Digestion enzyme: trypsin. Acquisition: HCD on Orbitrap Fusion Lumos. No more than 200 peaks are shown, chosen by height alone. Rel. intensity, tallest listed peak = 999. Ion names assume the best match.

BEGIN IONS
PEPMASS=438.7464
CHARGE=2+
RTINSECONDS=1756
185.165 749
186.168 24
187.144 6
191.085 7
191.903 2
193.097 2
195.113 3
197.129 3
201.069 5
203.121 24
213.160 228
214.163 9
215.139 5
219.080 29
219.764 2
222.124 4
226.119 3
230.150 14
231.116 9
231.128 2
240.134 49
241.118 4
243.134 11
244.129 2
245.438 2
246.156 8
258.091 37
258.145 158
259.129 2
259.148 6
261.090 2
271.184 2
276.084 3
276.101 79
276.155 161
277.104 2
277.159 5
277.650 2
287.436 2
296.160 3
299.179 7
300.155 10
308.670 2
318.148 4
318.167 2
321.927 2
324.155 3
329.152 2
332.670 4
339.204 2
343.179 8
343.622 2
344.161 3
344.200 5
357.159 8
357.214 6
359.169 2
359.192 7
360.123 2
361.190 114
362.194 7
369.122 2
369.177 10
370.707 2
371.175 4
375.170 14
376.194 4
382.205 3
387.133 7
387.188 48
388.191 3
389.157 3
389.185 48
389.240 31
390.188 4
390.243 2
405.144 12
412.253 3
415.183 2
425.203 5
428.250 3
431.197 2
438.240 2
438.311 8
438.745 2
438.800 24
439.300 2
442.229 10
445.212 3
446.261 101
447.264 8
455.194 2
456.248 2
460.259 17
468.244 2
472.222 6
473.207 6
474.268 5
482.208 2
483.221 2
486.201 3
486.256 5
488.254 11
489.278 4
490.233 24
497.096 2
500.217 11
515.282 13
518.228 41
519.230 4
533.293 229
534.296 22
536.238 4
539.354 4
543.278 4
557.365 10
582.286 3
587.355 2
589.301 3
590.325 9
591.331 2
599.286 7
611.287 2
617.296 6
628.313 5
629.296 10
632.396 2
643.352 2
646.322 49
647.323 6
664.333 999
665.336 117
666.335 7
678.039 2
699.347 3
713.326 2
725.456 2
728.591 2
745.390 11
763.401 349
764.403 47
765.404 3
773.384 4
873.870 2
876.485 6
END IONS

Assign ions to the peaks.
664.333 y6
185.165 a2
763.401 y7
533.293 y5
213.160 b2
276.155 y2
258.145 y2-H2O
665.336 y6 M+1
446.261 y4
276.101 int. MSG
646.322 y6-H2O
387.188 int. SGIE
389.185 int. MSGI
764.403 y7 M+1
258.091 int. MSG-H2O
389.240 y3
219.080 int. MS
186.168 a2 M+1
203.121 int. VM-CO
534.296 y5 M+1
460.259 a5
375.170 int. VMSG
515.282 y5-H2O
745.390 y7-H2O
488.254 b5
243.134 int. IE
300.155 int. GIE
231.116 int. VM
214.163 b2 M+1
447.264 y4 M+1
666.335 y6 M+2
191.085 int. MS-CO
647.323 y6-H2O M+1
259.148 y2-H2O M+1
876.485 parent
277.159 y2 M+1
201.069 int. MS-H2O
215.139 int. IE-CO
344.200 b3
332.670 y6²⁺
318.148 int. VMS
390.188 int. MSGI M+1
388.191 int. SGIE M+1
428.250 y4-H2O
765.404 y7 M+2
382.205 y7²⁺
324.155 y6-NH3²⁺
390.243 y3 M+1
438.745 parent²⁺
259.129 y2-NH3
277.104 int. MSG M+1

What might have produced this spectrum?
  IVMSGIEK, probability 99%